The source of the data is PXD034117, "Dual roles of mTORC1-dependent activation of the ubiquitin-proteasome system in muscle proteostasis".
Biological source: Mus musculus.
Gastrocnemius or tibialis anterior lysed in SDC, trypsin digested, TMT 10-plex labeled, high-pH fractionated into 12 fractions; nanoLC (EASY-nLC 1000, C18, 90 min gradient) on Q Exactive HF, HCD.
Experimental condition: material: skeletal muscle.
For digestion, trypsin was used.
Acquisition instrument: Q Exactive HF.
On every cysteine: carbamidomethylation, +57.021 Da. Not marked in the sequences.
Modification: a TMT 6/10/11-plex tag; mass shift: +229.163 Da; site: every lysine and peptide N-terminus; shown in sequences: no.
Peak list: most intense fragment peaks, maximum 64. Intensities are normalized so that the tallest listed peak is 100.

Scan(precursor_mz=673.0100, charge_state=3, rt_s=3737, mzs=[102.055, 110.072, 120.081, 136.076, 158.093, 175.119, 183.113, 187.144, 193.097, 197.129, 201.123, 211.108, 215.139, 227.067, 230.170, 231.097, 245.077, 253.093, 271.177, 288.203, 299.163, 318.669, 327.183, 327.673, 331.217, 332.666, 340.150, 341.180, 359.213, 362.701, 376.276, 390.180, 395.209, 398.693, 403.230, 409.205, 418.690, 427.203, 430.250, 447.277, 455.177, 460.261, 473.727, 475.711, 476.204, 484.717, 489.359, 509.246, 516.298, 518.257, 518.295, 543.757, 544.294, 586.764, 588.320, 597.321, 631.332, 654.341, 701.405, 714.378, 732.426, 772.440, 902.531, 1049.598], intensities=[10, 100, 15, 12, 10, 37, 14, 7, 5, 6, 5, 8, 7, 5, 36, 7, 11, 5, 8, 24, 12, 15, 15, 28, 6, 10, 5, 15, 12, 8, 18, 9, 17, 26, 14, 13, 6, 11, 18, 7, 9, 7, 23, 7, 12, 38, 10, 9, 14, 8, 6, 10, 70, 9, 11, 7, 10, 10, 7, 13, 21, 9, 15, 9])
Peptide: EANHDGDFGITLTELR
Certainty: 0.90
Modifications: only the fixed ones
Chemical formula: C84[13C]4H138N23[15N]O30
Intensity explained: 62%
Bonds covered: 13 of 15
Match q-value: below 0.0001
Protein match: Plasma membrane calcium-transporting ATPase 1 (Atp2b1, G5E829)
Residues: 20-35
Protein's organism: Mus musculus
Measured neutral mass: 2016.008 Da
Residues the ladder does not order: T11-L12, T13-E14
Peak annotations: 110.072: imm H, 544.294: b3, 484.717: b7^2, 175.119: y1, 230.170: whole tag, 398.693: b5^2, 288.203: y2, 732.426: y6, 430.250: b2, 120.081: imm F, 341.180: b4^2, 902.531: y8, 516.298: a3, 476.204: b7-NH3^2, 359.213: b1, 427.203: b6^2, 102.055: imm E, 332.666: b4-NH3^2, 158.093: y1-NH3, 390.180: b5-NH3^2, 1049.598: y9, 586.764: b9^2, 271.177: y2-NH3, 475.711: b7-H2O^2, 215.139: int. IT, 187.144: int. IT-CO, 231.097: int. TE, 418.690: b6-NH3^2, 331.217: a1, 518.295: y4, 197.129: int. IT-H2O, 253.093: int. HD